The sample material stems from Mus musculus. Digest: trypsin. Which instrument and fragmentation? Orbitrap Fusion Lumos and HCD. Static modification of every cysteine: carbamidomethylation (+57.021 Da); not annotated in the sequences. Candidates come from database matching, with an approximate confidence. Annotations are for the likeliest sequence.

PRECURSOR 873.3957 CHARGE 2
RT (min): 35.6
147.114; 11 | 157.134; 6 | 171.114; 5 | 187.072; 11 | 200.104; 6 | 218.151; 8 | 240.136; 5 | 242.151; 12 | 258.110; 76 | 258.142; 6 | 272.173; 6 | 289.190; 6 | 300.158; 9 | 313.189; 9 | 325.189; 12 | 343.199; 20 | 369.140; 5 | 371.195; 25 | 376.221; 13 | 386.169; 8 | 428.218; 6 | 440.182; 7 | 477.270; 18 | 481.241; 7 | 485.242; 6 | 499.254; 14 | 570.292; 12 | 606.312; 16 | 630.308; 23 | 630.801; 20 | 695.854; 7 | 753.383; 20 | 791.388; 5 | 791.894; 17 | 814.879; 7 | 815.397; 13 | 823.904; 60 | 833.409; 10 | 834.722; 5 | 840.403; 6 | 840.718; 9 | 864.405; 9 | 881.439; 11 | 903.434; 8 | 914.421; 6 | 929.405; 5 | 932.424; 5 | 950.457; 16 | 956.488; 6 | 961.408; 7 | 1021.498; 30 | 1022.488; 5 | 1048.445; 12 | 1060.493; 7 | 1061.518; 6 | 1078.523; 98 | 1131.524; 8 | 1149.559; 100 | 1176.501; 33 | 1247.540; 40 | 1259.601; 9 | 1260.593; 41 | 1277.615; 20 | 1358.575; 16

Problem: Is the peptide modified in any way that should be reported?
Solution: Yes, phosphorylation on S9.

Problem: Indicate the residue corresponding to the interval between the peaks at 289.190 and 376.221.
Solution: It works out to 87.031, which fits serine (S) (residue mass 87.032).

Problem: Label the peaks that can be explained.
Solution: 147.114 (y1), 187.072 (b2), 200.104 (internal-QA), 218.151 (y2), 242.151 (internal-LQ), 258.110 (b3), 289.190 (y3), 300.158 (internal-DAL), 313.189 (internal-ALQ), 343.199 (a4), 371.195 (b4), 376.221 (y4), 428.218 (internal-DALQ), 477.270 (y5), 481.241 (b5-H2O), 499.254 (b5), 570.292 (b6), 606.312 (y6), 695.854 (y14-H3PO4++), 753.383 (y7), 881.439 (y8), 950.457 (y9-H3PO4), 1021.498 (y10-H3PO4), 1048.445 (y9), 1078.523 (y11-H3PO4), 1149.559 (y12-H3PO4), 1176.501 (y11), 1247.540 (y12), 1277.615 (y13-H3PO4), 1358.575 (y13-NH3)

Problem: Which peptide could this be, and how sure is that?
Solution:
1. ADALQAGAS(ph)QFETSAAK | confident

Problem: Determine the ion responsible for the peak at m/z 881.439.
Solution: The peak at m/z 881.439 is y8: the last 8 residues (QFETSAAK), charge 1+.

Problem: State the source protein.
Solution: Vesicle-associated membrane protein 2 (Vamp2, P63044), residues 67 to 83 (other genes whose proteins hold it: 1).